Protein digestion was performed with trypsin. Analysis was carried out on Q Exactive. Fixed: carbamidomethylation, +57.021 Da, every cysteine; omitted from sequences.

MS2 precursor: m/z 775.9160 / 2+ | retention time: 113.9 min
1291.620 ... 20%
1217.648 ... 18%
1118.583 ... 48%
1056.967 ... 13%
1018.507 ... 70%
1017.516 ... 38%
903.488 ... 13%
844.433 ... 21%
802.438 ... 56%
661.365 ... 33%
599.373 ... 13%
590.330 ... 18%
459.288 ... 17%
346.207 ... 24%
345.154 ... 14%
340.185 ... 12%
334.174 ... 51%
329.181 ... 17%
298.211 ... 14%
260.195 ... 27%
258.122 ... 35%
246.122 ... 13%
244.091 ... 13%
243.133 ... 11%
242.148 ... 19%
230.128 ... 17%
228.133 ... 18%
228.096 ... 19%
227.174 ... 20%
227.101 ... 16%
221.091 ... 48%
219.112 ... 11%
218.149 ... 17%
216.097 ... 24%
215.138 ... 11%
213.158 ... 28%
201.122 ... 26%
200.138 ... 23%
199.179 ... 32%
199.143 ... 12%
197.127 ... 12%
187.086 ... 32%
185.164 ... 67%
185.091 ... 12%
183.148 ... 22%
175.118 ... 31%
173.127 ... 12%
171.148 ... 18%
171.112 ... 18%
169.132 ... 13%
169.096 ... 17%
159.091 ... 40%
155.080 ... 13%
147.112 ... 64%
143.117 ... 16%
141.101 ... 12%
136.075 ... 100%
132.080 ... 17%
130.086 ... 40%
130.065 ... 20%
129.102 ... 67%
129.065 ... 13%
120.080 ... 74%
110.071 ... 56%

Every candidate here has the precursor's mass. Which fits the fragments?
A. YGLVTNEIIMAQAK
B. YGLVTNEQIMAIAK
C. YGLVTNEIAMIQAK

Option: C; peptide: YGLVTNEIAMIQAK. The b and y ions that match come to 9 for A, 8 for B and 11 for C.

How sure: 99%
Identified fragments: 129.102 y1-H2O+, 130.086 y1-NH3+, 136.075 Y immonium, 147.112 y1+, 200.138 y2-H2O+, 201.122 y2-NH3+, 218.149 y2+, 221.091 b2+, 329.181 y3-NH3+, 334.174 b3+, 346.207 y3+, 459.288 y4+, 590.330 y5+, 661.365 y6+, 903.488 y8+, 1118.583 y10+, 1217.648 y11+